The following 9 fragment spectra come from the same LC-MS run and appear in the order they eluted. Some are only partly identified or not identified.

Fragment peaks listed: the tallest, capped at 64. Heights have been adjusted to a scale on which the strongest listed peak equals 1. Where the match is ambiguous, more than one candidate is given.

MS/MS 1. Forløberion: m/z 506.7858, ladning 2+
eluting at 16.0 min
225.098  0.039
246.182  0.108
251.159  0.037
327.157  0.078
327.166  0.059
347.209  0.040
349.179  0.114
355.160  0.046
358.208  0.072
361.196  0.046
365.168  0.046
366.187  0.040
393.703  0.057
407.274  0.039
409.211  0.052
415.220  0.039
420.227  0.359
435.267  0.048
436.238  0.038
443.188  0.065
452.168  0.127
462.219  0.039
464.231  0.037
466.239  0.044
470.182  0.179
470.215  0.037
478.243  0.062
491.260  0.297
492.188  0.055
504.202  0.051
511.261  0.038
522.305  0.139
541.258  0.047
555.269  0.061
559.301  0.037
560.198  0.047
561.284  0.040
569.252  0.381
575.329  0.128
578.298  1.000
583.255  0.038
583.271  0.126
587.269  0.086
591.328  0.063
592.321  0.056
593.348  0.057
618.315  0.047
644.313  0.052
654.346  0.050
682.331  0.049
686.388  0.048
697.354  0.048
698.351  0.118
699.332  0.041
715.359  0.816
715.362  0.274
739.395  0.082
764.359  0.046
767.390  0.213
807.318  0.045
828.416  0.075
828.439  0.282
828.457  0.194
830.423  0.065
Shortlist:
* ALIHSAC(pam)VK: confident
Annotated peaks: y5 at 578.298, y6 at 715.359, y3 at 420.227, y4 at 491.260, y7 at 828.439, b7 at 767.390, internal HSAC(pam) at 470.182, b5 at 522.305, b6-H2O at 575.329, y6-H2O++ at 349.179, y2 at 246.182, a7 at 739.395, b6 at 593.348, y6-H2O at 697.354, b4 at 435.267, a4 at 407.274, internal HS at 225.098

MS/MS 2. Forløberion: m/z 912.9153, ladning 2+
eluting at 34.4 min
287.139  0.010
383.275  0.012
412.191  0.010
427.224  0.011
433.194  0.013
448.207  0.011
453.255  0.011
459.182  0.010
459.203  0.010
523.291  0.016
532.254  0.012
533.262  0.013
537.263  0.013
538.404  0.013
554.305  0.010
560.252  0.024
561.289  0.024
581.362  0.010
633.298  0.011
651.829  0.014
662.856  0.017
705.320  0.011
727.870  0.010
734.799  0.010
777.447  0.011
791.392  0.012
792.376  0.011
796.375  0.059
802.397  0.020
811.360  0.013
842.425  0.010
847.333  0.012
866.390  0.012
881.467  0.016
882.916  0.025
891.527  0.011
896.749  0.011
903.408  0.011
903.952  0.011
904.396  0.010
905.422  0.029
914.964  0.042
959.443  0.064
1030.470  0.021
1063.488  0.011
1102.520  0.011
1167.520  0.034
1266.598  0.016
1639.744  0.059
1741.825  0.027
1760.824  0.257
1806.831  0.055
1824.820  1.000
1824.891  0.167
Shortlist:
* GQTC(pam)VVHYTGM(ox)LEDGK: probable
Annotated peaks: precursor at 1824.820, b8 at 959.443, b7 at 796.375, y14 at 1639.744, b5 at 560.252, y5 at 561.289, y8-CH4SO at 802.397, b14++ at 811.360, a5 at 532.254, y8 at 866.390, y10-CH4SO at 1102.520, y4 at 448.207, y11++ at 633.298, precursor-NH3++ at 904.396, b3 at 287.139

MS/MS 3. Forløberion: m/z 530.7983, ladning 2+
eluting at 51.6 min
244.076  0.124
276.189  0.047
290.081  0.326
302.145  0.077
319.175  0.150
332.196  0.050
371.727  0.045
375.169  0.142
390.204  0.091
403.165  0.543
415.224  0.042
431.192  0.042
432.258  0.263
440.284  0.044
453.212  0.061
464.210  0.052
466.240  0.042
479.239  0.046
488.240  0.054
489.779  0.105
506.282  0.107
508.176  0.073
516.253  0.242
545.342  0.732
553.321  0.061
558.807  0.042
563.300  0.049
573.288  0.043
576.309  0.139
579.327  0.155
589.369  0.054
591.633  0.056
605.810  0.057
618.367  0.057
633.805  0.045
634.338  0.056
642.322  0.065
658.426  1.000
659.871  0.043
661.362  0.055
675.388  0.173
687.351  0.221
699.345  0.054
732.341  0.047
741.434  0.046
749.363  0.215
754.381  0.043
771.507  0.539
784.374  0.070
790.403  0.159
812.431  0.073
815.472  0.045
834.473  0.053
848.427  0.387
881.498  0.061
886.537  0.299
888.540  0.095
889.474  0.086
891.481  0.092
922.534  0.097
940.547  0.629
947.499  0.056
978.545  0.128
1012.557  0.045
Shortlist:
* C(pam)DIIIISGR: confident
Annotated peaks: y6 at 658.426, y5 at 545.342, b3 at 403.165, y7 at 771.507, b2 at 290.081, y8 at 886.537, y4 at 432.258, b4 at 516.253, y3 at 319.175, a3 at 375.169, y3-NH3 at 302.145

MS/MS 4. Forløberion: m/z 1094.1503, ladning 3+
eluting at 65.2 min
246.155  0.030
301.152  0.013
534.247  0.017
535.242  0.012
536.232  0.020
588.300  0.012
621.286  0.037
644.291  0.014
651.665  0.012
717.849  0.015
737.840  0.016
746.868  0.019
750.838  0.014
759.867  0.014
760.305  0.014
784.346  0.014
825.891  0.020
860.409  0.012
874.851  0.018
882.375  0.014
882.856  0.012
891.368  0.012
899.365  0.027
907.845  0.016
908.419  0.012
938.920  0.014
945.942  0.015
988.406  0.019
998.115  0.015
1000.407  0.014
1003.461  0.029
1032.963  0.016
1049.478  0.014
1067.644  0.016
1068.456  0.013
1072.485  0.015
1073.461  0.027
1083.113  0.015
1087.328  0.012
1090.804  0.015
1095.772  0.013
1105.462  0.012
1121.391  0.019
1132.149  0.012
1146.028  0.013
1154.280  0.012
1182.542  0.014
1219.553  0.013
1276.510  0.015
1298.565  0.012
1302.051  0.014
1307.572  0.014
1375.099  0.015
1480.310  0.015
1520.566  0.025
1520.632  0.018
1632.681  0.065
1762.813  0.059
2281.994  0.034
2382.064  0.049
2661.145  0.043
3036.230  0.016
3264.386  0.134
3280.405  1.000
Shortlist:
* VSQGHNGDLYFSNVMLQDM(ox)QTDYSC(pam)NAR: probable
Annotated peaks: precursor at 3280.405, b15-NH3 at 1632.681, b16 at 1762.813, b21 at 2382.064, y5 at 621.286, y2 at 246.155, b18++ at 1003.461, y7 at 899.365, y18-CH4SO++ at 1073.461, y16++ at 988.406, y4 at 534.247, b17++ at 945.942, b14-H2O++ at 750.838, b21-H2O++ at 1182.542, b14++ at 759.867, y8 at 1000.407, b12-H2O++ at 644.291, y6 at 784.346, internal SNV at 301.152, b19-NH3++ at 1068.456, y18++ at 1105.462, b9 at 908.419

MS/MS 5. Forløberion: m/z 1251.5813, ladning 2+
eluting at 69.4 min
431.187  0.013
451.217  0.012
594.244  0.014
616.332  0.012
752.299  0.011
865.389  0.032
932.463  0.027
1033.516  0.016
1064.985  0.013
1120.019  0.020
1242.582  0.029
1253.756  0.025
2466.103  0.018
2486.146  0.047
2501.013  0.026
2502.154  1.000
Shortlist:
* YTDVDTGLGTDLSMTTQSGDLPSK: probable
Annotated peaks: precursor at 2502.154, b8 at 865.389, precursor-H2O++ at 1242.582, y9 at 932.463, y10 at 1033.516, b5 at 594.244, y6 at 616.332, b7 at 752.299

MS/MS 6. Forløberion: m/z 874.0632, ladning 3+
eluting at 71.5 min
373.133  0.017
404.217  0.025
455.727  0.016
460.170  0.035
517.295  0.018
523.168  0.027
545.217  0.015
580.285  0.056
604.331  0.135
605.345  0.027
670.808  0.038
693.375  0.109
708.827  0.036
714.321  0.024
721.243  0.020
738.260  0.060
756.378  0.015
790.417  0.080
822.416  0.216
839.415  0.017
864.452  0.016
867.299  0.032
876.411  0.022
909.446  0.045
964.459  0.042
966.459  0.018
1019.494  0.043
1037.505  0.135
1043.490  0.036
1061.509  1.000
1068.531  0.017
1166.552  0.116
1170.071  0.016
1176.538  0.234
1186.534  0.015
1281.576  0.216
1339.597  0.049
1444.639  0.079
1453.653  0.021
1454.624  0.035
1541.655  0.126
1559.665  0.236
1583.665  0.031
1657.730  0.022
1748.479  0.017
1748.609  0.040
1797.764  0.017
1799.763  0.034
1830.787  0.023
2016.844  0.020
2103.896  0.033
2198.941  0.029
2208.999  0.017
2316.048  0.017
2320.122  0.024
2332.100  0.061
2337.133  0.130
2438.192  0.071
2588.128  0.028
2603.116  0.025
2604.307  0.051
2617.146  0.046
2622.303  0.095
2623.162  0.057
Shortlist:
* FREFLESQEDYDPC(pam)WSLQEK: confident
Annotated peaks: y8 at 1061.509, b12 at 1559.665, y9 at 1176.538, b6 at 822.416, b10 at 1281.576, b8 at 1037.505, y5 at 604.331, b12-H2O at 1541.655, b9 at 1166.552, b5 at 693.375, y6 at 790.417, b11 at 1444.639, b4 at 580.285, y10 at 1339.597, b7 at 909.446, b8-H2O at 1019.494, y7 at 964.459, y8-H2O at 1043.490, internal SQED at 460.170, y11 at 1454.624, b16 at 2103.896, y12 at 1583.665, b17-H2O at 2198.941, internal EDYD at 523.168, y3 at 404.217, b14 at 1830.787, b15 at 2016.844, y4 at 517.295, internal QED at 373.133, internal PC(pam)WS at 545.217

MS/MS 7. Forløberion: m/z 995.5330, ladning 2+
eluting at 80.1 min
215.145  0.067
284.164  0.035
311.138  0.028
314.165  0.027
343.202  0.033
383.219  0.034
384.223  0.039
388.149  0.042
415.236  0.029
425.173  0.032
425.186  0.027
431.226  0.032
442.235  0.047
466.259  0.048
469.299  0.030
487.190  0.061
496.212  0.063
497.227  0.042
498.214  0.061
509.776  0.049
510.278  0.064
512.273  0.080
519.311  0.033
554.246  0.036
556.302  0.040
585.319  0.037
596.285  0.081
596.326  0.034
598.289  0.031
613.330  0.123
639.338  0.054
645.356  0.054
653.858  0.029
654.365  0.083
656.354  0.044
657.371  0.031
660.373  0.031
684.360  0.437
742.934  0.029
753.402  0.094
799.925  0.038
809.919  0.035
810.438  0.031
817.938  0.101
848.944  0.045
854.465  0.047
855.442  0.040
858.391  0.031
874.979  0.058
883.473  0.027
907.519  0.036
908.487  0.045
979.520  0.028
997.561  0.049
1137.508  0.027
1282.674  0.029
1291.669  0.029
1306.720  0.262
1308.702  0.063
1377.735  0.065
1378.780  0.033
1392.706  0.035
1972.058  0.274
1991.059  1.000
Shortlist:
* EILQEAPELITEQLAHR: probable
Annotated peaks: b6 at 684.360, y11 at 1306.720, b5 at 613.330, y14++ at 817.938, y6 at 753.402, b5-NH3 at 596.285, a2 at 215.145, y12 at 1377.735, y11-NH3++ at 645.356, b4-H2O at 466.259, internal LQEA at 442.235, y7 at 854.465, b16++ at 908.487, y3 at 383.219, y10-H2O++ at 596.326, y11++ at 653.858

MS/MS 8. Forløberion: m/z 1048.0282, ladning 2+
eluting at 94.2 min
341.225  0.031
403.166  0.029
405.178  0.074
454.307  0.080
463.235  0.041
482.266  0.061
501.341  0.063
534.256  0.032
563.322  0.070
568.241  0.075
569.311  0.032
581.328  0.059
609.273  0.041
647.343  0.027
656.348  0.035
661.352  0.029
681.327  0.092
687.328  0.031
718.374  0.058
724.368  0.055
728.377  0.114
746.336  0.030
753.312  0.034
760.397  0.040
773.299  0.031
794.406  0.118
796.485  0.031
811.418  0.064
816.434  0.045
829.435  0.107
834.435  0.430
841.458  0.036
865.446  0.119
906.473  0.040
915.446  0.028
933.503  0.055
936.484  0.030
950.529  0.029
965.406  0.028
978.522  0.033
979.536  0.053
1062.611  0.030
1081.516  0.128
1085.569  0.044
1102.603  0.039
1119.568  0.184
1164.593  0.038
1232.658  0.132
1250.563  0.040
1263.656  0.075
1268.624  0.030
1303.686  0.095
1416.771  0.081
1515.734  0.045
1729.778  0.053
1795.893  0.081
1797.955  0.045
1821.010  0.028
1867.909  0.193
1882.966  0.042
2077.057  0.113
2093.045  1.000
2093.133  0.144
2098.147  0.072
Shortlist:
* LWYC(pam)DLQQESSGIAGILK: likely
Annotated peaks: y16 at 1795.893, y5 at 501.341, b3 at 463.235, b9 at 1250.563, y11 at 1102.603

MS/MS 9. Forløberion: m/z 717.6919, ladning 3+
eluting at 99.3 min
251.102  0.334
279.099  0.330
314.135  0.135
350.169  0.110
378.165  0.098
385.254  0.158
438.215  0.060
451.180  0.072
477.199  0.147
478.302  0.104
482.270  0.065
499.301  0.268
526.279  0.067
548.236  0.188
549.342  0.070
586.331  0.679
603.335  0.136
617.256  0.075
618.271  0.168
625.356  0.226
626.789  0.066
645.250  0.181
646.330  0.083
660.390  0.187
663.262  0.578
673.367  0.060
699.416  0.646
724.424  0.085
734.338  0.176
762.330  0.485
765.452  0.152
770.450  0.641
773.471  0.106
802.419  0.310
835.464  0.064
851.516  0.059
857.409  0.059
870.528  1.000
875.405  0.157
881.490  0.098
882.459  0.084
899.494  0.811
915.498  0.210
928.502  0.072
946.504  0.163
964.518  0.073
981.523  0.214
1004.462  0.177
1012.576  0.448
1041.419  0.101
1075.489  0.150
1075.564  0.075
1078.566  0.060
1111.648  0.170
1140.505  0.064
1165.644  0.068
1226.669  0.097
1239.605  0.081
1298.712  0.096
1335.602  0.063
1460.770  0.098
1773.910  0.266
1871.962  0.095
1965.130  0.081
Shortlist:
* DYVPDTYADVIEALSNPIR: confident
Annotated peaks: y8 at 899.494, y5 at 586.331, y6 at 699.416, y7 at 770.450, internal PDTYAD at 663.262, y9 at 1012.576, a2 at 251.102, b2 at 279.099, y4 at 499.301, y16 at 1773.910, internal PDTYA at 548.236, y10 at 1111.648, y3 at 385.254, internal PDTY at 477.199, internal PDT at 314.135, a3 at 350.169, b3 at 378.165, y13 at 1460.770, y8-H2O at 881.490, y11 at 1226.669, y8-NH3 at 882.459, internal DTYA at 451.180, y4-NH3 at 482.270

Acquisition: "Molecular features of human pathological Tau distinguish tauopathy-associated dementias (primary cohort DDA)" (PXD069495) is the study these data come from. Organism(s): Homo sapiens. Proteolysis was carried out with trypsin. Acquisition was done on timsTOF Pro.